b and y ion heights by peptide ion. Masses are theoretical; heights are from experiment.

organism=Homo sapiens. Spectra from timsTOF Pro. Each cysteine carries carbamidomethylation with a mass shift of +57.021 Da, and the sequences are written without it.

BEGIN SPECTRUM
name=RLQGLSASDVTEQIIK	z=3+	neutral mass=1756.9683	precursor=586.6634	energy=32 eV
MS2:
#1 "398.251","0.686" b3
#2 "455.272","0.975" b4
#3 "501.340","0.446" y4
#4 "568.357","0.347" b5
#5 "630.382","1.000" y5
#6 "655.389","0.372" b6
#7 "726.426","0.570" b7
#8 "731.430","0.992" y6
#9 "813.458","0.545" b8
#10 "830.498","0.661" y7
#11 "928.485","0.512" b9
#12 "945.525","0.529" y8
#13 "1027.553","0.372" b10
#14 "1032.557","0.413" y9
#15 "1190.626","0.645" y11
END SPECTRUM

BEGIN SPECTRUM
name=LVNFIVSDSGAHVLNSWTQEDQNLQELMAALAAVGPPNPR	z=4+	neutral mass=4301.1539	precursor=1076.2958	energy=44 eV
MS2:
#1 "290.664","0.871" y5²⁺
#2 "327.203","0.432" b3
#3 "474.271","0.326" b4
#4 "483.267","0.636" y4
#5 "580.320","1.000" y5
#6 "587.355","0.265" b5
#7 "637.342","0.795" y6
#8 "686.424","0.189" b6
#9 "736.410","0.485" y7
#10 "783.917","0.750" b15²⁺
#11 "807.447","0.523" y8
#12 "878.484","0.470" y9
#13 "991.568","0.424" y10
#14 "1035.026","0.901" b19²⁺
#15 "1099.547","0.386" b20²⁺
#16 "1653.859","0.333" b16
END SPECTRUM

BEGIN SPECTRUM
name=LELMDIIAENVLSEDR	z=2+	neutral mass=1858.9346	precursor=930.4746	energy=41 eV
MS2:
#1 "356.218","1.000" b3
#2 "419.188","0.464" y3
#3 "487.258","0.298" b4
#4 "506.221","0.470" y4
#5 "602.285","0.548" b5
#6 "619.305","0.530" y5
#7 "715.370","0.208" b6
#8 "828.454","0.315" b7
#9 "832.416","0.131" y7
#10 "899.491","0.185" b8
#11 "961.458","0.339" y8
#12 "1032.496","0.464" y9
#13 "1142.576","0.202" b10
#14 "1145.580","0.399" y10
#15 "1241.645","0.232" b11
#16 "1258.664","0.399" y11
#17 "1373.691","0.226" y12
END SPECTRUM

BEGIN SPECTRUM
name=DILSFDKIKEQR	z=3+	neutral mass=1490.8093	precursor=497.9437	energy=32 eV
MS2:
#1 "303.178","0.516" y2
#2 "432.220","1.000" y3
#3 "532.298","0.789" y8²⁺
#4 "560.315","0.422" y4
#5 "575.814","0.625" y9²⁺
#6 "632.356","0.750" y10²⁺
#7 "673.399","0.648" y5
#8 "801.494","0.414" y6
#9 "916.521","0.352" y7
END SPECTRUM

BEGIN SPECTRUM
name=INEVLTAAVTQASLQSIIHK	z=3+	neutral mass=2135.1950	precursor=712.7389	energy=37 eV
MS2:
#1 "357.177","0.719" b3
#2 "397.256","0.324" y3
#3 "456.245","0.496" b4
#4 "463.277","0.676" y8²⁺
#5 "569.329","1.000" b5
#6 "613.349","0.633" y11²⁺
#7 "670.377","0.453" b6
#8 "725.430","0.820" y6
#9 "784.444","0.525" y15²⁺
#10 "812.451","0.230" b8
#11 "838.515","0.396" y7
#12 "840.986","0.590" y16²⁺
#13 "890.520","0.626" y17²⁺
#14 "925.547","0.180" y8
#15 "996.584","0.410" y9
#16 "1124.642","0.425" y10
#17 "1225.690","0.309" y11
#18 "1324.758","0.834" y12
END SPECTRUM

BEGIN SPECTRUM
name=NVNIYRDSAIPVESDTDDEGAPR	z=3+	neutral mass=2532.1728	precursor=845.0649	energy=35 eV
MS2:
#1 "400.230","0.212" y4
#2 "604.309","0.419" b5
#3 "622.325","0.324" b11²⁺
#4 "644.300","0.216" y6
#5 "671.859","0.286" b12²⁺
#6 "694.302","1.000" y13²⁺
#7 "750.844","0.415" y14²⁺
#8 "759.327","0.369" y7
#9 "860.374","0.286" y8
#10 "887.934","0.299" b16²⁺
#11 "962.469","0.042" b8
#12 "975.401","0.178" y9
#13 "1033.506","0.083" b9
#14 "1046.974","0.311" y19²⁺
#15 "1062.433","0.241" y10
#16 "1146.590","0.357" b10
#17 "1160.538","0.490" y21²⁺
#18 "1191.476","0.141" y11
#19 "1290.544","0.145" y12
#20 "1387.597","0.095" y13
END SPECTRUM